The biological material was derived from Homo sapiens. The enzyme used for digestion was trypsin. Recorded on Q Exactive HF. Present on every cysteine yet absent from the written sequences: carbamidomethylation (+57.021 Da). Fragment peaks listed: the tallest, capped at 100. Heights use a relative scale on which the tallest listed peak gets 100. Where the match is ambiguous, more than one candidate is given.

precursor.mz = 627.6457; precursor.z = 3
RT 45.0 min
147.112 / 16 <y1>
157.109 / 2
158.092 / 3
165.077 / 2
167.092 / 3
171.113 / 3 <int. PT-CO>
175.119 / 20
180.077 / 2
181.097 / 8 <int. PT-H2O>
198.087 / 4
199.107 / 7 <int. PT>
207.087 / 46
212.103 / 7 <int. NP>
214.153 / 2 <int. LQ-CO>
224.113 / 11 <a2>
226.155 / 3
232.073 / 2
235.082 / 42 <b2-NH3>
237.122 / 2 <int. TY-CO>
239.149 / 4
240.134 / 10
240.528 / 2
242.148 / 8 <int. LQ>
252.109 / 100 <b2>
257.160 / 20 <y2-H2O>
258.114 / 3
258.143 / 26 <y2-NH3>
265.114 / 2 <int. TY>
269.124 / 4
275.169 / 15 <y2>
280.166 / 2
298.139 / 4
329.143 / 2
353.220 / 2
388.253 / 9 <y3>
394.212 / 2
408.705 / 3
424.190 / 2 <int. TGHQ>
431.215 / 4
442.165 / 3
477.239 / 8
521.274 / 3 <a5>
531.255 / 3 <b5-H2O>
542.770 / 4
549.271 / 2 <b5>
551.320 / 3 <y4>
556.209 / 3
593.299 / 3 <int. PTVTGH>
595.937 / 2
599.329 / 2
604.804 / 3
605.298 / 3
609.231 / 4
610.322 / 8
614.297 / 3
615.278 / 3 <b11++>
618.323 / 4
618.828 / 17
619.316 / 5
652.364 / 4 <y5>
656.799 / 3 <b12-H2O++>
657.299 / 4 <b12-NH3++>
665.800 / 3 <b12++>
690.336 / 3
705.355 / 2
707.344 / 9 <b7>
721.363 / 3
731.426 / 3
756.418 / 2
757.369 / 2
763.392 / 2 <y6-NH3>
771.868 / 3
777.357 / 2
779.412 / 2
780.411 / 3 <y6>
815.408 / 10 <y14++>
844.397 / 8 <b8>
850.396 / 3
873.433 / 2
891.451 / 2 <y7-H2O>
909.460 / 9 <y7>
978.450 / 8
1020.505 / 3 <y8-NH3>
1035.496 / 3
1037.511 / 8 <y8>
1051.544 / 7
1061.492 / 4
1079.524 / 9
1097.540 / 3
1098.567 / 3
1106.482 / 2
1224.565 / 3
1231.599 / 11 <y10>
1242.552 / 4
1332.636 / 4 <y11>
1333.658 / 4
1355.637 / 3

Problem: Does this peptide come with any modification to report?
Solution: None to report.

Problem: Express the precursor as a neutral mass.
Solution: By the relation M = (m/z − 1.00728) × 3, M is 1879.915 Da.

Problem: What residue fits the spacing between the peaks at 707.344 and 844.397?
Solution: The separation is 137.053, consistent with histidine (H) at residue mass 137.059.

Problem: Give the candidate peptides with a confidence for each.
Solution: HNPTVTGHQEQTYLQK
Conf.: 0.99

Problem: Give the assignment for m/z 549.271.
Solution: The ion b5 accounts for m/z 549.271: the first 5 residues (HNPTV), charge 1+.

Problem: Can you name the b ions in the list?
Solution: b2, b5, b7, b8, b11 and b12.

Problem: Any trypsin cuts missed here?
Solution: It has none.